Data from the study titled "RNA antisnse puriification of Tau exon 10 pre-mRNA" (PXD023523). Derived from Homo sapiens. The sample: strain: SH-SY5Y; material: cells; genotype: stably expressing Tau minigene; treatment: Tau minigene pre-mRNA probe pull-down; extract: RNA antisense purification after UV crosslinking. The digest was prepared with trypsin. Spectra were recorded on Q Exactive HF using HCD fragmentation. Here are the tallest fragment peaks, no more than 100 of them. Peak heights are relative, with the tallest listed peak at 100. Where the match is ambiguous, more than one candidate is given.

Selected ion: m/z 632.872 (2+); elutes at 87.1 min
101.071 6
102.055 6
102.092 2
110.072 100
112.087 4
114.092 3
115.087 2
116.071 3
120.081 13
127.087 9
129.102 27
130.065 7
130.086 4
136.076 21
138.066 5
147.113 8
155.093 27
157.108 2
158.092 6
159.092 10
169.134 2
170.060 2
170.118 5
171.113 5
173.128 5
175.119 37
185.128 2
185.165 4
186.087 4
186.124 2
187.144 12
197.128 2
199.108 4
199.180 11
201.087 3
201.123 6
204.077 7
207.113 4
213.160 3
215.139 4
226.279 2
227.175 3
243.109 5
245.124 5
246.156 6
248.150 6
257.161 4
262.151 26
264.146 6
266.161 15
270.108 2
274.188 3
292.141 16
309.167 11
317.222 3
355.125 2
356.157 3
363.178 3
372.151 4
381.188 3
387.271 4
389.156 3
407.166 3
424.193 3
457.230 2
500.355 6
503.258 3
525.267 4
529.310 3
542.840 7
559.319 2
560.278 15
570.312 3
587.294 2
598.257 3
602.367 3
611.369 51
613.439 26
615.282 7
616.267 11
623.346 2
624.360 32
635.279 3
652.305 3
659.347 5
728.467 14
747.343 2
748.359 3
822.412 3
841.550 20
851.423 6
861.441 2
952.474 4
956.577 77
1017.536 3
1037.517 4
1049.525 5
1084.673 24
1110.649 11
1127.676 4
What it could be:
1. HK(+43.01)DIDILIVR - 0.75
2. (+43.01)-HKDIDILIVR - 0.15
Protein match: Isocitrate dehydrogenase [NAD] subunit gamma, mitochondrial (IDH3G, P51553) | Species: Homo sapiens | Observed mass: 1263.729 Da
Identified fragments (top candidate):
110.072	immonium H
956.577	y8
175.119	y1
624.360	prec-NH3^2+
613.439	y5
841.550	y7
292.141	b2-NH3
728.467	y6
1110.649	y9-NH3
309.167	b2
199.180	int IL-CO
158.092	y1-NH3
500.355	y4
112.087	immonium R-NH3
185.165	int IV-CO
387.271	y3
1127.676	y9
257.161	y2-NH3
407.166	b3-NH3
274.188	y2
635.279	b5-NH3
227.175	int IL
213.160	int IV
748.359	b6-NH3
424.193	b3
652.305	b5
861.441	b7-NH3
457.230	int DIDI
157.108	y1-H2O